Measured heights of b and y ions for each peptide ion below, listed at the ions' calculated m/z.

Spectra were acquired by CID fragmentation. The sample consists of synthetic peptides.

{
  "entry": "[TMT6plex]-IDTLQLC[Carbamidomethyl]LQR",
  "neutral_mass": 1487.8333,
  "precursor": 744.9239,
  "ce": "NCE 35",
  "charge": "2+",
  "mz_array": [303.178,343.254,345.192,416.262,458.281,516.287,559.329,576.292,672.413,689.376,800.472,817.435,913.556,930.519,1031.567,1073.586,1146.594,1186.670,1314.729],
  "intensity_array": [20,210,20,40,999,10,230,160,230,190,480,160,230,130,889,180,400,100,180],
  "annotation": ["y2","b1","y5(2+)","y3","b2","y8(2+)","b3","y4","b4","y5","b5","y6","b6","y7","y8","b7","y9","b8","b9"]
}

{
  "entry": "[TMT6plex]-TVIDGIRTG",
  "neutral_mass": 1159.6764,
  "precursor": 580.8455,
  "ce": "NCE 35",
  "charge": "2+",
  "mz_array": [331.218,333.188,430.286,446.272,492.806,503.294,543.370,618.321,658.397,715.419,731.405,828.503,830.473],
  "intensity_array": [60,10,120,20,190,999,250,120,919,50,70,60,60],
  "annotation": ["b1","y3","b2","y4","b7(2+)","y5","b3","y6","b4","b5","y7","b6","y8"]
}

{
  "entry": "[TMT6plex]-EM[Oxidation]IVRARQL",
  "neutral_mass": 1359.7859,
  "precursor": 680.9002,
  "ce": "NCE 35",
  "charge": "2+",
  "mz_array": [359.213,416.262,487.299,501.797,506.248,551.324,615.353,619.332,643.400,718.401,742.468,855.552,874.502,1002.588],
  "intensity_array": [333,61,212,696,30,999,726,303,91,30,61,91,91,91],
  "annotation": ["b1","y3","y4","y8(2+)","b2","b7(2+)","b8(2+)","b3","y5","b4","y6","y7","b5","y8"]
}

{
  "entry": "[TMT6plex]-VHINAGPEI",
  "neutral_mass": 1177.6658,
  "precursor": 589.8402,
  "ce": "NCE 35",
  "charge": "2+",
  "mz_array": [329.239,347.216,358.197,382.734,411.245,415.219,459.772,466.298,486.256,524.293,579.382,600.299,693.424,713.383,764.462,821.483,850.442],
  "intensity_array": [20,20,240,40,140,130,120,100,90,999,150,50,240,30,320,450,10],
  "annotation": ["b1","b4(2+)","y3","b5(2+)","b6(2+)","y4","b7(2+)","b2","y5","b8(2+)","b3","y6","b4","y7","b5","b6","y8"]
}

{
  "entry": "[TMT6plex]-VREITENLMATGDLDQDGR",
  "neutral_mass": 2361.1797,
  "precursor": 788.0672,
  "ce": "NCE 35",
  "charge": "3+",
  "mz_array": [232.140,329.239,414.761,475.226,479.282,485.340,488.720,524.239,536.303,589.759,590.253,592.845,614.382,646.301,658.366,693.884,703.337,727.466,744.408,767.844,772.919,818.364,828.514,830.432,875.385,886.974,939.431,944.488,957.557,976.433,1008.517,1017.481,1047.470,1066.031,1071.600,1094.541,1178.511,1184.684,1315.724,1386.761,1405.638],
  "intensity_array": [152,65,22,369,261,43,109,43,673,65,261,999,87,195,934,977,630,195,760,282,413,152,109,912,500,152,43,608,65,391,130,43,478,912,174,261,326,152,87,43,65],
  "annotation": ["y2","b1","b5(2+)","y4","b6(2+)","b2","y9(2+)","y10(2+)","b7(2+)","y11(2+)","y5","b8(2+)","b3","y12(2+)","b9(2+)","b10(2+)","y6","b4","b11(2+)","y14(2+)","b12(2+)","y7","b5","b13(2+)","y8","b14(2+)","y17(2+)","b15(2+)","b6","y9","b16(2+)","y18(2+)","y10","b17(2+)","b7","b18(2+)","y11","b8","b9","b10","y13"]
}

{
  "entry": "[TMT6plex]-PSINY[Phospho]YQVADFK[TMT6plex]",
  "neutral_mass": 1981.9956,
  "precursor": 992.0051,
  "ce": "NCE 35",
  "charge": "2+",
  "mz_array": [376.276,414.255,523.344,527.339,638.371,641.382,709.408,808.477,884.412,936.535,1047.475,1099.599,1175.534,1274.602,1342.628,1345.639,1456.671,1460.666,1569.755,1607.734,1656.787],
  "intensity_array": [210,80,999,110,150,90,240,120,110,90,100,100,140,180,50,120,120,599,40,80,40],
  "annotation": ["y1","b2","y2","b3","y3","b4","y4","y5","b5","y6","b6","y7","b7","b8","y8","b9","y9","b10","y10","b11","y11"]
}

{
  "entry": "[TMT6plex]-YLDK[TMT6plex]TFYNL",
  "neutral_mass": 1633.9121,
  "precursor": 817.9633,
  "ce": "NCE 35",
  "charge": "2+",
  "mz_array": [393.234,489.805,506.318,540.329,613.863,621.345,621.850,695.395,752.416,978.602,1014.582,1079.650,1129.609,1226.719,1242.693,1389.782],
  "intensity_array": [80,60,60,110,350,539,120,480,999,20,460,20,80,20,80,10],
  "annotation": ["b1","b4(2+)","b2","b5(2+)","b6(2+)","b3","y8(2+)","b7(2+)","b8(2+)","b4","y6","b5","y7","b6","y8","b7"]
}

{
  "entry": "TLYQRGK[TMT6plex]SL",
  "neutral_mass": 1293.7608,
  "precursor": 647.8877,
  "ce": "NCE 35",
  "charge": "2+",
  "mz_array": [215.139,360.195,378.202,395.261,459.290,506.261,538.824,540.822,576.392,582.340,597.364,633.413,662.362,789.514,917.573,1080.636],
  "intensity_array": [69,34,34,103,103,69,310,344,241,482,172,999,241,34,34,69],
  "annotation": ["b2","b6(2+)","b3","y5(2+)","y6(2+)","b4","b7(2+)","y7(2+)","y3","b8(2+)","y8(2+)","y4","b5","y5","y6","y7"]
}

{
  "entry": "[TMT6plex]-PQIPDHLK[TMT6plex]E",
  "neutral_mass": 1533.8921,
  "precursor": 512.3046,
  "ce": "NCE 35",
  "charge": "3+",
  "mz_array": [148.060,309.705,378.234,455.282,459.256,484.274,505.318,515.798,540.816,568.366,618.402,665.418,694.427,755.461,780.445,870.488,917.504,967.541],
  "intensity_array": [13,13,418,189,999,337,526,54,94,324,364,13,202,54,364,27,40,27],
  "annotation": ["y1","y3(2+)","y4(2+)","b2","b6(2+)","y6(2+)","y2","b7(2+)","y7(2+)","b3","y3","b4","b8(2+)","y4","b5","y5","b6","y6"]
}

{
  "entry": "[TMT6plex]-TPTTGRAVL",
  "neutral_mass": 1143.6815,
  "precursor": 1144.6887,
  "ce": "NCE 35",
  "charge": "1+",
  "mz_array": [331.218,458.309,515.330,529.318,616.378,630.366,687.387,717.425,814.478,843.489,914.526,1013.594],
  "intensity_array": [40,20,110,60,140,200,100,50,549,789,370,999],
  "annotation": ["b1","y4","y5","b3","y6","b4","b5","y7","y8","b6","b7","b8"]
}

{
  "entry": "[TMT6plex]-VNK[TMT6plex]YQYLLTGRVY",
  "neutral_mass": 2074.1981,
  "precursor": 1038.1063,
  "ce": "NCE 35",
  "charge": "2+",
  "mz_array": [329.239,443.282,494.272,556.809,595.320,627.866,638.340,684.408,708.404,740.950,791.474,800.539,816.969,819.985,821.488,873.991,898.035,947.569,963.603,984.551,1091.661,1112.610,1254.725,1275.673,1367.809,1480.893,1581.940,1632.931,1638.962,1746.974],
  "intensity_array": [30,70,40,50,70,100,20,240,70,350,110,120,30,70,80,200,999,549,60,120,110,60,80,70,100,90,40,20,20,80],
  "annotation": ["b1","b2","y4","y9(2+)","y5","b6(2+)","y10(2+)","b7(2+)","y6","b8(2+)","b9(2+)","b3","y11(2+)","b10(2+)","y7","y12(2+)","b11(2+)","b12(2+)","b4","y8","b5","y9","b6","y10","b7","b8","b9","y11","b10","y12"]
}

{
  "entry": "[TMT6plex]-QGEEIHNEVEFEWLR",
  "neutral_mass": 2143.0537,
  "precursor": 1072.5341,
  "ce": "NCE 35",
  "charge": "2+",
  "mz_array": [358.229,415.250,474.282,519.264,544.293,583.786,603.325,611.299,633.320,673.335,679.828,697.841,736.370,750.393,771.375,786.419,835.897,865.413,879.436,893.923,923.478,928.936,978.504,985.478,1037.521,1107.547,1166.564,1221.590,1265.632,1358.649,1394.675,1471.733,1541.743,1600.775,1670.786,1729.818,1786.839,1856.865,1969.949],
  "intensity_array": [170,70,270,70,470,130,70,30,120,999,40,240,20,579,120,649,350,20,310,60,420,70,440,180,290,210,400,539,220,789,340,360,60,210,220,30,190,30,100],
  "annotation": ["b1","b2","y3","b7(2+)","b3","b8(2+)","y4","y9(2+)","b9(2+)","b4","y10(2+)","b10(2+)","y11(2+)","y5","b11(2+)","b5","b12(2+)","y13(2+)","y6","y14(2+)","b6","b13(2+)","y7","b14(2+)","b7","y8","b8","y9","b9","y10","b10","y11","b11","y12","b12","y13","y14","b13","b14"]
}

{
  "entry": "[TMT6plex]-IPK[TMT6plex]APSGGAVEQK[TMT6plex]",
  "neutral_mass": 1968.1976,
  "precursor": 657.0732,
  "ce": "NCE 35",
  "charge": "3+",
  "mz_array": [343.254,376.276,399.286,434.805,504.334,526.847,551.309,555.358,583.869,619.387,633.377,668.921,732.445,733.443,765.456,797.565,803.482,813.983,860.504,868.602,917.525,1101.610,1172.647],
  "intensity_array": [120,50,20,80,70,60,10,20,50,110,80,50,50,110,20,40,10,999,20,20,30,60,20],
  "annotation": ["b1","y1","b3(2+)","b4(2+)","y2","b6(2+)","y9(2+)","b7(2+)","b8(2+)","b9(2+)","y3","b10(2+)","y4","b11(2+)","y11(2+)","b3","y5","y12(2+)","y6","b4","y7","y9","y10"]
}

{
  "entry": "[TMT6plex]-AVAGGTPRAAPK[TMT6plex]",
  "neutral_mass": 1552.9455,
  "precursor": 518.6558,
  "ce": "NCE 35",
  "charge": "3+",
  "mz_array": [188.642,237.168,272.686,301.207,308.205,376.276,386.256,400.276,434.782,470.282,471.313,473.328,485.306,505.801,513.817,528.334,541.319,542.327,544.366,577.846,585.356,589.846,615.403,627.380,686.403,868.557,939.557,1081.632,1083.647],
  "intensity_array": [30,210,20,230,110,370,30,230,480,539,240,999,140,220,90,60,100,270,180,529,160,40,380,629,529,10,10,20,10],
  "annotation": ["y1(2+)","y2(2+)","y3(2+)","b1","y4(2+)","y1","y5(2+)","b2","y6(2+)","b8(2+)","b3","y2","y7(2+)","b9(2+)","y8(2+)","b4","b10(2+)","y9(2+)","y3","y10(2+)","b5","b11(2+)","y4","y11(2+)","b6","y6","b8","b10","y9"]
}